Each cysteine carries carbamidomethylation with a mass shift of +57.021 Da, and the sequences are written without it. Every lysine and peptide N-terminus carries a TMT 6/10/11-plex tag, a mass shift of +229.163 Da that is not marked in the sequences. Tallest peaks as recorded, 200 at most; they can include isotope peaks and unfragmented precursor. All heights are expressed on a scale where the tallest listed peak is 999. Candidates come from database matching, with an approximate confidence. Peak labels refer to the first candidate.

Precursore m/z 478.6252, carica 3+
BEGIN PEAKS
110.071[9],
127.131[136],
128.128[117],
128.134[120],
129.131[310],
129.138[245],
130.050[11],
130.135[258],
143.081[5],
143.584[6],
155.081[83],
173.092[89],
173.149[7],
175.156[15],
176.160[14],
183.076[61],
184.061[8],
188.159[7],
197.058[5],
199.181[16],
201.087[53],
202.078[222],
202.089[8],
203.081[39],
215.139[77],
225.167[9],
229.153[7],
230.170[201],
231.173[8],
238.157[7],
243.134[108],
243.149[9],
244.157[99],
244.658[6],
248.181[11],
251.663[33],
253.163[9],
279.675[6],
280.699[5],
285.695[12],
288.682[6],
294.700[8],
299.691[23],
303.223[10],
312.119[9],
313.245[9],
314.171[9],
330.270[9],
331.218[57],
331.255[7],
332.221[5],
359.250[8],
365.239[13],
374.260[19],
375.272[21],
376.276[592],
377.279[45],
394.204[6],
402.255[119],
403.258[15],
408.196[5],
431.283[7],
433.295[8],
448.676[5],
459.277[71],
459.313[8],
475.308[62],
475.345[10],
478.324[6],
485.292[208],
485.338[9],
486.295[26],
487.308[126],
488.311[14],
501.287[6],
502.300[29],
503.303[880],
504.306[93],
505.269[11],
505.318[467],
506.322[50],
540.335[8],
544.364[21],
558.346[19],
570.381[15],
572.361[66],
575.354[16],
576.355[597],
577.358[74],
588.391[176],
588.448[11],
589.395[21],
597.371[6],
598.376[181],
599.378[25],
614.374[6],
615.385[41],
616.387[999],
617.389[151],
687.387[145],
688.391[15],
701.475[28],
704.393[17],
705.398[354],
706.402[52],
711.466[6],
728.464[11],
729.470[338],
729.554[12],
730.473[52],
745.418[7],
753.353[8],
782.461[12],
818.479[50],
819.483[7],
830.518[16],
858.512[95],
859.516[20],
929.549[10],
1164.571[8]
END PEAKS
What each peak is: 616.387 (b4); 503.303 (b3); 576.355 (y3); 376.276 (y1); 505.318 (y2); 705.398 (y4); 729.470 (b5); 129.131 (reporter ion); 130.135 (reporter ion); 129.138 (reporter ion); 485.292 (b3-H2O); 230.170 (tag ion); 598.376 (b4-H2O); 588.391 (a4); 617.389 (b4 M+1); 687.387 (y4-H2O); 127.131 (reporter ion); 487.308 (y2-H2O); 128.134 (reporter ion); 402.255 (b2); 128.128 (reporter ion); 243.134 (internal LE); 244.157 (y2-H2O²⁺); 858.512 (b6); 504.306 (b3 M+1); 173.092 (internal AT); 155.081 (internal AT-H2O); 215.139 (internal TI); 577.358 (y3 M+1); 475.308 (a3); 183.076 (internal EA-H2O); 331.218 (b1); 201.087 (internal EA); 730.473 (b5 M+1); 706.402 (y4 M+1); 818.479 (y5); 506.322 (y2 M+1); 377.279 (y1 M+1); 701.475 (a5); 486.295 (b3-H2O M+1); 599.378 (b4-H2O M+1); 589.395 (a4 M+1); 859.516 (b6 M+1); 558.346 (y3-H2O); 374.260 (a2); 830.518 (a6); 688.391 (y4-H2O M+1); 403.258 (b2 M+1); 488.311 (y2-H2O M+1); 929.549 (b7); 303.223 (a1); 314.171 (internal LEA); 253.163 (y2²⁺); 231.173 (tag ion M+1); 359.250 (y1-NH3); 202.089 (internal EA M+1); 819.483 (y5 M+1); 244.658 (y2-H2O²⁺ M+1); 279.675 (y3-H2O²⁺); 711.466 (b5-H2O); 288.682 (y3²⁺); 332.221 (b1 M+1)
Peptide matches:
#1 TATILEAEK | 0.99
Monoisotopic mass: 1432.8543 Da
Matched intensity: 89%
Measured neutral mass: 1432.854 Da
Order not shown by the fragments: none

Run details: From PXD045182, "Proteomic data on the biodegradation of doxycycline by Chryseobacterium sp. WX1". Sample source (organism): Chryseobacterium sp. P567. Protease used: trypsin. Setup: Orbitrap Exploris 480, HCD.